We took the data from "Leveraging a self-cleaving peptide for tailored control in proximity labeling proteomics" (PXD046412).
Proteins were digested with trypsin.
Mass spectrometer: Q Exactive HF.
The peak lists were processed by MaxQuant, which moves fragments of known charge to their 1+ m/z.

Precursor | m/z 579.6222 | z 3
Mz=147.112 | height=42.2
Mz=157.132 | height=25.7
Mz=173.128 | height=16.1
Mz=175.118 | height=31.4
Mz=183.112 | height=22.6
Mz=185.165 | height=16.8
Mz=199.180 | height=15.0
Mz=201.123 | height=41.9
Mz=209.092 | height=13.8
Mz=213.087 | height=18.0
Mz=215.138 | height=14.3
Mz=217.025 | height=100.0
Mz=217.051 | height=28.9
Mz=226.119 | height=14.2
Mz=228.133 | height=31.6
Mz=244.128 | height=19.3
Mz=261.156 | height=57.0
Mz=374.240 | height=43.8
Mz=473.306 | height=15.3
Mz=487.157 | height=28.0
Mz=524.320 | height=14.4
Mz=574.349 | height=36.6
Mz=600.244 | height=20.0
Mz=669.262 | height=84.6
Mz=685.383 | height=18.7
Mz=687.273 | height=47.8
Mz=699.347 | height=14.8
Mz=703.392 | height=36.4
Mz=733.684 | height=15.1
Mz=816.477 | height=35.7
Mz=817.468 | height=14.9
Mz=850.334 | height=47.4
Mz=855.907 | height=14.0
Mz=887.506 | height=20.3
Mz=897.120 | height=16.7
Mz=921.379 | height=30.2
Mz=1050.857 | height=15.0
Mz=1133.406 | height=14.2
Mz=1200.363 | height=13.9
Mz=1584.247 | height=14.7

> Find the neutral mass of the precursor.
Evaluating 3 × (m/z − 1.00728) gives 1735.845 Da.

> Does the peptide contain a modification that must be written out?
Yes, oxidation on M3.

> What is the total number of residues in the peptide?
The peptide is 15 residues long.

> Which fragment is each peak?
* 147.112 = y1
* 261.156 = y2
* 374.240 = y3
* 473.306 = y4
* 574.349 = y5
* 703.392 = y6
* 816.477 = y7
* 887.506 = y8
* 487.157 = b4
* 600.244 = b5
* 687.273 = b6
* 850.334 = b7
* 921.379 = b8
* 244.128 = y2-NH3
* 685.383 = y6-H2O
* 669.262 = b6-H2O
* 173.128 = internal LS-CO
* 183.112 = internal LS-H2O
* 201.123 = internal LS
* 228.133 = internal LN

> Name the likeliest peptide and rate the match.
HSM[Oxidation]DLSYALETVLNK (0.99)

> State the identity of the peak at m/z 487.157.
m/z 487.157, ion b4, the first 4 residues (HSMD), charge 1+.

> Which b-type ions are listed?
b4, b5, b6, b7 and b8.

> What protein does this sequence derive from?
Protein AAR2 homolog (AAR2, Q9Y312), residues 228 to 242.